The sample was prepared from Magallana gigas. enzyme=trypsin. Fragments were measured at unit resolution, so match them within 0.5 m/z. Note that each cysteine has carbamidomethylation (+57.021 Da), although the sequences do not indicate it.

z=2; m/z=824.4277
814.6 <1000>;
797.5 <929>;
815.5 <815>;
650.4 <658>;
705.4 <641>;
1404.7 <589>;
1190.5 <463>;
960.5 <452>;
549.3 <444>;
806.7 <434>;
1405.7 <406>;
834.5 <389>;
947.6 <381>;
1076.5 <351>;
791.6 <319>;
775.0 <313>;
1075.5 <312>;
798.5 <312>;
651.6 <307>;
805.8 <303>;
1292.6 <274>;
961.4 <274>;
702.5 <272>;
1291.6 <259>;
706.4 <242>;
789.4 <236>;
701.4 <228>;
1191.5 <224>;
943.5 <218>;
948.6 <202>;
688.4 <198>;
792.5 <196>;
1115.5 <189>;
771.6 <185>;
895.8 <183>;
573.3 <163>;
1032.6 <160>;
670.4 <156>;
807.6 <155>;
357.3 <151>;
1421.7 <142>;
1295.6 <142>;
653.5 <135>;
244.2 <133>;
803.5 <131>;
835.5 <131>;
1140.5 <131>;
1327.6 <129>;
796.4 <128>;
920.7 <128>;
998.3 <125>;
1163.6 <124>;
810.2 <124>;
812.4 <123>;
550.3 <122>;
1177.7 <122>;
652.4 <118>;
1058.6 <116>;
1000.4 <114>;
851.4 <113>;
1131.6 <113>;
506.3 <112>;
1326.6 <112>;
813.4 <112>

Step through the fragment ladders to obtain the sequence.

The precursor at m/z 824.4277 with charge 2+ has a neutral mass of 1646.841 Da.

y series from the C-terminal end, starting value H2O + H+ (19.018):
y2 244.2: +225.2 = tentatively K/Q + P, order unknown
y3 357.3: +113.1 = L/I
y? 705.4: +348.1 = an unresolved gap
y? 834.5: +129.1 = E
y? 947.6: +113.1 = L/I
y? 1076.5: +128.9 = E
y? 1177.7: +101.2 = T
y? 1292.6: +114.9 = D
y? 1421.7: +129.1 = E
Mass difference, last y ion to MH+: 226.1 = tentatively E + P, or L/I + L/I, order unknown

Starting from a proton (1.007), the b series reads from the N-terminus:
b? 701.4: +700.4 = an unresolved gap
b? 814.6: +113.2 = L/I
b? 943.5: +128.9 = E
b? 1000.4: +56.9 = G
b? 1163.6: +163.2 = Y
b? 1291.6: +128.0 = K/Q
b? 1404.7: +113.1 = L/I
Gap between the last b ion and the whole peptide (MH+, less water): 225.1 = tentatively K/Q + P, order unknown

Partial sequence: {226.1}EDTELEGY(K/Q)L{225.2}. L = Leu or Ile.

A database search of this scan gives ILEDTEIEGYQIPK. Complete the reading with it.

226.1: IL, 226.168 by calculation
225.2: PK, 225.148 by calculation
The whole peptide comes to 1646.840 Da, against 1646.841 measured.

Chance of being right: 99%
Interpreted peaks:
y2	244.2
y3	357.3
y6	705.4
y7	834.5
y8	947.6
y9	1076.5
y10	1177.7
y11	1292.6
y12	1421.7
b6	701.4
b7	814.6
b8	943.5
b9	1000.4
b10	1163.6
b11	1291.6
b12	1404.7
y6-NH3	688.4
y9-H2O	1058.6
y12-H2O++	702.5
b7-H2O	796.4
y6 iso1	706.4
y7 iso1	835.5
y8 iso1	948.6
b12 iso1	1405.7